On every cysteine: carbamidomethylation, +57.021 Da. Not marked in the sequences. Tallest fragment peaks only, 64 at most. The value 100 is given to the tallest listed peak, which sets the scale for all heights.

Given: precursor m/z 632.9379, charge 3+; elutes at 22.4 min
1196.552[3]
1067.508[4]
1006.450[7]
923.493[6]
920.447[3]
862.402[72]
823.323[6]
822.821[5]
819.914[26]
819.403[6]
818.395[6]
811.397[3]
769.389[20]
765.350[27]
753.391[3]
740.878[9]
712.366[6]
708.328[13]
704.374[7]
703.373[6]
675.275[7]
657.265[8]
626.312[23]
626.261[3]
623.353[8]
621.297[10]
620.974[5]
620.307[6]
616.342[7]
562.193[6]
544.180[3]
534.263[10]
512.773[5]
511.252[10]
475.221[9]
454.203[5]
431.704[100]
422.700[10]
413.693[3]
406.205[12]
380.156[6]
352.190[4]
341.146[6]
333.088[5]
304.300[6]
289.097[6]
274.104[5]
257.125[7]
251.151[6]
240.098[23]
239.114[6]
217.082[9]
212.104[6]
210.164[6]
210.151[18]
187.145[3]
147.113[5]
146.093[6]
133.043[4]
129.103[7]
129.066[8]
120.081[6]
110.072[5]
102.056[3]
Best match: GDCQTLSEGSPGSSQSGSR
Confidence: 0.99
Modifications: only the fixed ones; Calculated mass: 1895.7915 Da; Error: +0.2 ppm; Matched intensity: 50%; Cleavages seen: 11 of 18; Protein: E3 ubiquitin-protein ligase TRIM37 (TRIM37, O94972); Position in protein: 788-806; Measured neutral mass: 1895.792 Da; Order not fixed by the main ion series: G1-C3, Q4-T5, S7-E8, S16-R19
Ions assigned: 431.704: y9++ | 862.402: y9 | 765.350: y8 | 708.328: y7 | 406.205: y4 | 422.700: y9-H2O++ | 534.263: y5 | 621.297: y6 | 475.221: y10++ | 217.082: internal SE | 657.265: b6-H2O | 675.275: b6 | 1006.450: y11 | 289.097: internal CQ | 562.193: b5 | 274.104: internal SEG | 333.088: b3 | 133.043: Imm-C(cam) | 102.056: Imm-E | 544.180: b5-H2O

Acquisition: This sample is of Homo sapiens origin. Sample details: strain: U2OS; material: cells; method: Q Exactive HF; fraction: F1. Digest: trypsin. Acquired with HCD fragmentation.